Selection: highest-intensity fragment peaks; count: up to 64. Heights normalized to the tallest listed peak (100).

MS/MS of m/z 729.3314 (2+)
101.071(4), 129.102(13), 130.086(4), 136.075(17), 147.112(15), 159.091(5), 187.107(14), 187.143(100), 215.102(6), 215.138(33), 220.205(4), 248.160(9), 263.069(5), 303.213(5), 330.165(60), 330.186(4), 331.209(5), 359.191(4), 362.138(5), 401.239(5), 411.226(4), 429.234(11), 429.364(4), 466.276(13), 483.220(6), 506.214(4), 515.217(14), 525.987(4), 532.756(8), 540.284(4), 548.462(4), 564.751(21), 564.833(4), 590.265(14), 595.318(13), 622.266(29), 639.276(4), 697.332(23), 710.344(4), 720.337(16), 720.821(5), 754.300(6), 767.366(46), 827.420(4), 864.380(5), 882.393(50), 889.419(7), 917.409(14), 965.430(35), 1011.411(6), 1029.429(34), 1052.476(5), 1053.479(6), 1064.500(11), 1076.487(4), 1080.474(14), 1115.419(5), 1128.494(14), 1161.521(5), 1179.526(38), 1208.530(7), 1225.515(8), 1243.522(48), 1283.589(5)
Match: TIDVM[Oxidation]N[Deamidated]GDEYRK (0.99)
Modifications: oxidation on M5 and deamidation on N6 | Elemental formula: C60H96N16O24S | Mass error: -1.5 ppm | Matched intensity: 83% | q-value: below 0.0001 | Precursor neutral mass: 1456.648 Da
Fragment assignments: 129.102 (y1-H2O); 130.086 (y1-NH3); 136.075 (Y immonium); 147.112 (y1); 187.107 (internal DV-CO); 187.143 (a2); 215.102 (internal DV); 215.138 (b2); 263.069 (internal M[Oxidation]N[Deamidated]); 303.213 (y2); 330.165 (b3); 362.138 (internal DVM[Oxidation]); 401.239 (a4); 411.226 (b4-H2O); 429.234 (b4); 466.276 (y3); 483.220 (y8-CH4SO 2+); 506.214 (y8-H2O 2+); 515.217 (y8 2+); 532.756 (y9-CH4SO 2+); 564.751 (y9 2+); 590.265 (y10-CH4SO 2+); 595.318 (y4); 622.266 (y10 2+); 697.332 (parent-CH4SO 2+); 710.344 (y5); 720.821 (parent-NH3 2+); 767.366 (y6); 864.380 (y7-H2O); 882.393 (y7); 965.430 (y8-CH4SO); 1011.411 (y8-H2O); 1029.429 (y8); 1064.500 (y9-CH4SO); 1128.494 (y9); 1179.526 (y10-CH4SO); 1225.515 (y10-H2O); 1243.522 (y10)

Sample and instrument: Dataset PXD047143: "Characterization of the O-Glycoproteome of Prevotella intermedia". In terms of species, the sample is from Prevotella intermedia ATCC 25611 = DSM 20706. enzyme=trypsin. Instrument for these spectra: Orbitrap Fusion Lumos.